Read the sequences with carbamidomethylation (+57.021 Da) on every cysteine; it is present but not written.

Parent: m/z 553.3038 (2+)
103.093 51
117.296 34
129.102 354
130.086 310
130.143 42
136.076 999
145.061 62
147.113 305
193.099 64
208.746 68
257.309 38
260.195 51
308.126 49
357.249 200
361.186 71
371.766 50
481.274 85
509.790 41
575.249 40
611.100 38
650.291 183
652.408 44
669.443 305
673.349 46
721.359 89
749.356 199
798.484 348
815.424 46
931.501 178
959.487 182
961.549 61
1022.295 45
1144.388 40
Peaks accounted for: 147.11 y1, 260.20 y2, 357.25 y3, 669.44 y6, 798.48 y7, 961.55 y8, 481.27 y8++, 509.79 y9++, 145.06 b2, 308.13 b3, 650.29 b6, 749.36 b7, 959.49 b9, 129.10 y1-H2O, 130.09 y1-NH3, 652.41 y6-NH3, 721.36 a7, 931.50 a9, 136.08 imm Y
Candidate: SGYEGRVPLK, 99%
PTMs: none
Formula: C49H80N14O15
Theoretical neutral mass: 1104.5928 Da
Precursor mass error: +0.3 ppm
Matched intensity: 86%
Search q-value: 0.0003
Protein match: Prolyl 3-hydroxylase 2 (P3H2, Q8IVL5)
Neutral mass: 1104.593 Da
Order not fixed by the main ion series: G5-R6

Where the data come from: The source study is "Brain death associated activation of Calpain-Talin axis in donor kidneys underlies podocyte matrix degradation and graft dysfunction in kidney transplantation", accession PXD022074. Sample source (organism): Homo sapiens. Sample conditions: run type: fraction series; material: kidney cortex biopsy, pooled; fraction: gel slice 09. Digestion protease: trypsin. Spectra were acquired on Q Exactive HF.